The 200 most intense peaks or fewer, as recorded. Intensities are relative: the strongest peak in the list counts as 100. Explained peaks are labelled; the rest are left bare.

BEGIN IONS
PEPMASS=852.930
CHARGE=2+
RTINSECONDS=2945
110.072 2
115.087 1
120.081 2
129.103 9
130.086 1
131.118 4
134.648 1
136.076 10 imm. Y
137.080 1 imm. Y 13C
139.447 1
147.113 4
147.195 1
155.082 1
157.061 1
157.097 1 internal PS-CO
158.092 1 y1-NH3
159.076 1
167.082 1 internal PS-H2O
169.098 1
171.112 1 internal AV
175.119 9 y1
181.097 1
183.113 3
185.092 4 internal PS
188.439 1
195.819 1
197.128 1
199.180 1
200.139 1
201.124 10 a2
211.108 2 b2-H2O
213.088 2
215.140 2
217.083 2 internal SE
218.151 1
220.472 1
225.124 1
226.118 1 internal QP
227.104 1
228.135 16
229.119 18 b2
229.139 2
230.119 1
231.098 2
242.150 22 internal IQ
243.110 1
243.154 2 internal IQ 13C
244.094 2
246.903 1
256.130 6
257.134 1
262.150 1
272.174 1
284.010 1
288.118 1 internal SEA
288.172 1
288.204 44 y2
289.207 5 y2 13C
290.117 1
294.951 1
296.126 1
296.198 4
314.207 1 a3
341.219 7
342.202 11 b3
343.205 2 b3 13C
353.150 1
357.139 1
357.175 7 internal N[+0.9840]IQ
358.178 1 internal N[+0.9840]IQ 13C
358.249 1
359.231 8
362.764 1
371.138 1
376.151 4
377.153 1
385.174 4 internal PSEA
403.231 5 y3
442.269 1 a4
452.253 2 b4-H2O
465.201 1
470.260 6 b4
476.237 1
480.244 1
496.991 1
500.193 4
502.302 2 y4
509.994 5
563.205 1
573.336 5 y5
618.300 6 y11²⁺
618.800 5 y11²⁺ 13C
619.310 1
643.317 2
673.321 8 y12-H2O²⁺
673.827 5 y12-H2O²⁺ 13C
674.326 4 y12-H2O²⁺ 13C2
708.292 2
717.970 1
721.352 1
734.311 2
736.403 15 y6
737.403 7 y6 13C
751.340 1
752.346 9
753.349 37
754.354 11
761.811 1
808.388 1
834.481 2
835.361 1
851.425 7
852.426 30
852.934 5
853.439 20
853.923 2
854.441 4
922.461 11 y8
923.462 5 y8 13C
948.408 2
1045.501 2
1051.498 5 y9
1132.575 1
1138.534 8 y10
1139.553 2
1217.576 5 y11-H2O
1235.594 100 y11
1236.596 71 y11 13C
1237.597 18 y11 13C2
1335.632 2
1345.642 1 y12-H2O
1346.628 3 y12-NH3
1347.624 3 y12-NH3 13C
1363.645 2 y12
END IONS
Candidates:
1. LN[+0.9840]IQPSEADYAVDIR - 0.98
PTMs: deamidation on N2
Chemical formula: C74H117N19O27
Calculated monoisotopic mass: 1703.8366 Da
Intensity explained: 63%
Source protein: UDP-glucose:glycoprotein glucosyltransferase 1 (UGGT1, Q9NYU2)
Species: Homo sapiens
Precursor neutral mass: 1703.845 Da

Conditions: Source species: Homo sapiens. Proteolysis was carried out with trypsin. Peptide fragmentation: HCD.